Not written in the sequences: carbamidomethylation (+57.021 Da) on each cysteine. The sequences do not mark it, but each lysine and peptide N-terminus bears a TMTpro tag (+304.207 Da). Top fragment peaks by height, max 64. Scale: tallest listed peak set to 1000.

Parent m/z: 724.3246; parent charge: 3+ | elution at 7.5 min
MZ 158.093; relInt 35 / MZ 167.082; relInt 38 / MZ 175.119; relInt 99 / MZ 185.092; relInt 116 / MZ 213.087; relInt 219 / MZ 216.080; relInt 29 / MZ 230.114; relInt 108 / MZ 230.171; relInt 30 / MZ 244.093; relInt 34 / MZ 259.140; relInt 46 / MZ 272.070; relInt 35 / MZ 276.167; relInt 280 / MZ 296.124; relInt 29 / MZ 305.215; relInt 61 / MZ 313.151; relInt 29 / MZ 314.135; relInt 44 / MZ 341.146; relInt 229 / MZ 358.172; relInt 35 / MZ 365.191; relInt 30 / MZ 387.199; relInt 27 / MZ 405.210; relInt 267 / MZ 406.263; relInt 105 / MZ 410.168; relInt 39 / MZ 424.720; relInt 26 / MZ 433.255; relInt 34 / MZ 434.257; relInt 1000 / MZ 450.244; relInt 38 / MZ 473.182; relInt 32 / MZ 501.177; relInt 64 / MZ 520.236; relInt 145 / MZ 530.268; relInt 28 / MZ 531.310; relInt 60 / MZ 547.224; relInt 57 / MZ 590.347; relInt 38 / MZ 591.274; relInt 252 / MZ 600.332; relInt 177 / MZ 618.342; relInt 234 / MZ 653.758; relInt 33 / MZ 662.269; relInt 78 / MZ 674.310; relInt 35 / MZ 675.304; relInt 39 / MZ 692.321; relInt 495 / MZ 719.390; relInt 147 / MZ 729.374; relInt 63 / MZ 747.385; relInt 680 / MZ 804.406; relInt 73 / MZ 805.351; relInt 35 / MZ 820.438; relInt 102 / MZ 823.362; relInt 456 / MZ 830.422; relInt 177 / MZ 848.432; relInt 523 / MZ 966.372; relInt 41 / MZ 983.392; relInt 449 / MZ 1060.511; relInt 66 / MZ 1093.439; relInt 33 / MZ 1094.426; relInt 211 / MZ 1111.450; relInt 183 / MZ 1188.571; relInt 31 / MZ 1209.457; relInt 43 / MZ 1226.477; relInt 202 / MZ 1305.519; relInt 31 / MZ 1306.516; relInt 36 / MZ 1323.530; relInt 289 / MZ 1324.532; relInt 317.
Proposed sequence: EPSETPDQCMTADETR
Confidence: almost certain
Runners-up: -
Chemical formula: C80[13C]7H140N22[15N]2O36S2; Matched intensity: 93%; Bond coverage: 15 of 15; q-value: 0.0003; Taxon: Mus musculus; Measured neutral mass: 2169.952 Da; Stretches of unproven order: none
Peak labels:
m/z 434.257: b1
m/z 747.385: b4
m/z 848.432: b5
m/z 692.321: y6
m/z 823.362: y7
m/z 983.392: y8
m/z 1324.532: y11 iso1
m/z 1323.530: y11
m/z 276.167: y2
m/z 405.210: y3
m/z 591.274: y5
m/z 618.342: b3
m/z 341.146: int. PDQ
m/z 213.087: int. PD
m/z 1094.426: y9-NH3
m/z 1226.477: y10
m/z 1111.450: y9
m/z 830.422: b5-H2O
m/z 600.332: b3-H2O
m/z 719.390: a4
m/z 520.236: y4
m/z 185.092: int. PS
m/z 406.263: a1
m/z 820.438: a5
m/z 175.119: y1
m/z 662.269: y11++
m/z 1060.511: b7
m/z 501.177: int. PDQC
m/z 729.374: b4-H2O
m/z 305.215: intact tag
m/z 531.310: b2
m/z 547.224: y9-H2O++
m/z 259.140: y2-NH3
m/z 314.135: int. PSE
m/z 1209.457: y10-NH3
m/z 966.372: y8-NH3
m/z 167.082: int. PS-H2O
m/z 590.347: a3
m/z 1306.516: y11-NH3
m/z 158.093: y1-NH3
m/z 674.310: y6-H2O
m/z 805.351: y7-H2O
m/z 244.093: int. DQ
m/z 653.758: y11-NH3++
m/z 1093.439: y9-H2O
m/z 1188.571: b8
m/z 1305.519: y11-H2O
m/z 296.124: int. PSE-H2O
m/z 387.199: y3-H2O

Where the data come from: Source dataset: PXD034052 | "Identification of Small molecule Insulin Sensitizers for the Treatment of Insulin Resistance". Organism: Mus musculus. Sample conditions: multiplex: pooled TMTpro-16plex channels of mixed experimental conditions. Digestion: trypsin. Spectra were acquired by HCD fragmentation; the instrument was Orbitrap Eclipse.